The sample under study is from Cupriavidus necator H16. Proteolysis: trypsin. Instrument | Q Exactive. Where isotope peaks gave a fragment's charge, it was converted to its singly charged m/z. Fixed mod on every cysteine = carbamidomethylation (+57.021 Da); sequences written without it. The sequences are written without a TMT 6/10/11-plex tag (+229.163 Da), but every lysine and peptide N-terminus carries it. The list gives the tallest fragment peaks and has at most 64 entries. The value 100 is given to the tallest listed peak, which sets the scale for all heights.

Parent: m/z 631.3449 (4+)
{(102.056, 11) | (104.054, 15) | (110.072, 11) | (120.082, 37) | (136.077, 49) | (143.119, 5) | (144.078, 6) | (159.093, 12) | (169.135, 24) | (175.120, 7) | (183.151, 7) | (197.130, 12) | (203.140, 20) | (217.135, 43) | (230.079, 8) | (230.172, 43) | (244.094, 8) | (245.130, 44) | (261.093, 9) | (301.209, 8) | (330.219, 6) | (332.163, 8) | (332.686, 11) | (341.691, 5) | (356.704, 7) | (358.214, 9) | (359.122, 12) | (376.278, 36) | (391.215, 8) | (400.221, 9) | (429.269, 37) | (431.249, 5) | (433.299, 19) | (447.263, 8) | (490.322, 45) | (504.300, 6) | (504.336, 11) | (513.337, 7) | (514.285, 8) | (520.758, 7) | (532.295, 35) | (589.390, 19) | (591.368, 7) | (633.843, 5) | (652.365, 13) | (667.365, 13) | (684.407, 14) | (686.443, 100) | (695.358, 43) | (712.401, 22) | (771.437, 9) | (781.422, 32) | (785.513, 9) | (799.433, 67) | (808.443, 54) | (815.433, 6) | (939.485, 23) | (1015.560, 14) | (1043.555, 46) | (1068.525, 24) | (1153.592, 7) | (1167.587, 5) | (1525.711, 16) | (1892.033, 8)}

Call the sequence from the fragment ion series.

Precursor m/z = 631.3449, charge = 4+, neutral mass = 2521.350 Da.

Beginning at water plus a proton (19.018), read the y ions from the C-terminus:
y1 376.278: +357.260 = K(+229.16)
y2 490.322: +114.044 = N
y3 589.390: +99.068 = V
y4 686.443: +97.053 = P
y5 785.513: +99.070 = V
Step from the final y ion to the whole peptide (MH+): 1736.84 = an unresolved gap

The b series is read from the N-terminus and starts from a proton (1.007):
b2 431.249: +430.242 = a gap (could be N + S, after taking off the terminal +229.16, in either order)
b3 532.295: +101.046 = T
b4 695.358: +163.063 = Y
b5 808.443: +113.085 = L/I
b6 939.485: +131.042 = M
b7 1068.525: +129.040 = E
b8 1167.587: +99.062 = V
b? 1525.711: +358.124 = an unresolved gap

From b 1525.711, y 785.513 and the neutral mass: 212.14 = a gap (could be L/I + V, in either order)

Reading, N- to C-terminus: <gap 430.242>TYLMEV<gap 358.124><gap 212.14>VPVNK (unresolved stretches are given as masses). I and L are not distinguished.

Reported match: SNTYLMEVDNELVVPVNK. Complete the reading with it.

(+229.16)-SN accounts for the 430.242 gap (calc. 430.238).
DNE accounts for the 358.124 gap (calc. 358.112).
LV accounts for the 212.14 gap (calc. 212.152).
Total: 2521.350 Da calculated, 2521.350 Da from the precursor.

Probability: 0.99
Annotation: 102.06 is imm(E) | 104.05 is imm(M) | 136.08 is imm(Y) | 230.17 is whole tag | 359.12 is int. DNE | 376.28 is y1 | 431.25 is b2 | 490.32 is y2 | 504.30 is a3 | 514.29 is b3-H2O | 532.30 is b3 | 589.39 is y3 | 667.37 is a4 | 686.44 is y4 | 695.36 is b4 | 785.51 is y5 | 808.44 is b5 | 939.49 is b6 | 1068.53 is b7 | 1167.59 is b8 | 1525.71 is b11